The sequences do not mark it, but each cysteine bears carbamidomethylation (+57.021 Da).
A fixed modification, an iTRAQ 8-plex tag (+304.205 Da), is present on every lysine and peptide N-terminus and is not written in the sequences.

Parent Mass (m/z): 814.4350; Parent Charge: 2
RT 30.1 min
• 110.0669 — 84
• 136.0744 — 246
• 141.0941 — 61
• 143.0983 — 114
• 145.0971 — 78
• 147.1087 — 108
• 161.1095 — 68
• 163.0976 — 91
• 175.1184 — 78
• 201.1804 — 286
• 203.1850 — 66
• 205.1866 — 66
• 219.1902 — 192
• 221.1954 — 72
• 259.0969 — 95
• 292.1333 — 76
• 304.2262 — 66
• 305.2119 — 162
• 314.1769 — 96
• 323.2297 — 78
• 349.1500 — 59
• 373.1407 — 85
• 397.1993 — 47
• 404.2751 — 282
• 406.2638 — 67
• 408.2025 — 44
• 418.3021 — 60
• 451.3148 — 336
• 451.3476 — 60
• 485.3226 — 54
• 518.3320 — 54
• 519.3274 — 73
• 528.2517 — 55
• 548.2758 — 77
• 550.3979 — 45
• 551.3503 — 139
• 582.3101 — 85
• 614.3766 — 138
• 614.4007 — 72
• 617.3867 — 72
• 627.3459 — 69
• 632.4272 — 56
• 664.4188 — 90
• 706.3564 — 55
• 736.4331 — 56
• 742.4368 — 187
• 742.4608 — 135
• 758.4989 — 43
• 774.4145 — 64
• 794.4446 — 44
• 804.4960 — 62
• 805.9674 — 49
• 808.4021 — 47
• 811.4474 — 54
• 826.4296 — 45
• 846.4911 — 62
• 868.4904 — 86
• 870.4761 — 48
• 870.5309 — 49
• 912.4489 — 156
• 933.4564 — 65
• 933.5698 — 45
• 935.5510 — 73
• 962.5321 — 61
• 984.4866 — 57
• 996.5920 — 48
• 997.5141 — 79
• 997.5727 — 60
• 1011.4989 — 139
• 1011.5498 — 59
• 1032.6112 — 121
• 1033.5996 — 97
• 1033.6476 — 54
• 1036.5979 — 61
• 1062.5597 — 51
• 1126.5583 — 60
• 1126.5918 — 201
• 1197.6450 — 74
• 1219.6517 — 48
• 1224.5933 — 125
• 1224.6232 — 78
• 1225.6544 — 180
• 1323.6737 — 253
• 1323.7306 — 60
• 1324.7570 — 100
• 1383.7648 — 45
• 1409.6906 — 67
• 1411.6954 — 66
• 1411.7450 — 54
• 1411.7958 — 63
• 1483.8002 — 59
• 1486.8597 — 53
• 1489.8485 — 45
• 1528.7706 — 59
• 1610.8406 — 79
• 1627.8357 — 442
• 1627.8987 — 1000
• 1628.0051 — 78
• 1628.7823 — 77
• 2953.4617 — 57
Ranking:
* VNVVGQFYNAGR, 90%
PTMs: only the fixed ones
Formula: C66[13C]7H114N21[15N]O20
Monoisotopic mass: 1626.8785 Da
Precursor error: -14.1 ppm
Matched intensity: 13%
Residues the ladder does not order: G5-G11
Peaks accounted for:
m/z 136.0744: Y immonium
m/z 175.1184: y1
m/z 305.2119: whole tag
m/z 404.2751: b1
m/z 518.3320: b2
m/z 617.3867: b3
m/z 912.4489: y8
m/z 1011.4989: y9
m/z 1224.6232: y11

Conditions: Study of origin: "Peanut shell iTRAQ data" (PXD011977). This sample is of Arachis hypogaea origin. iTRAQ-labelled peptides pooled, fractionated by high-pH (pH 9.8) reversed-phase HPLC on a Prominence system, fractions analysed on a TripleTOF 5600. Proteolysis: trypsin. Analysis was carried out on TripleTOF 5600.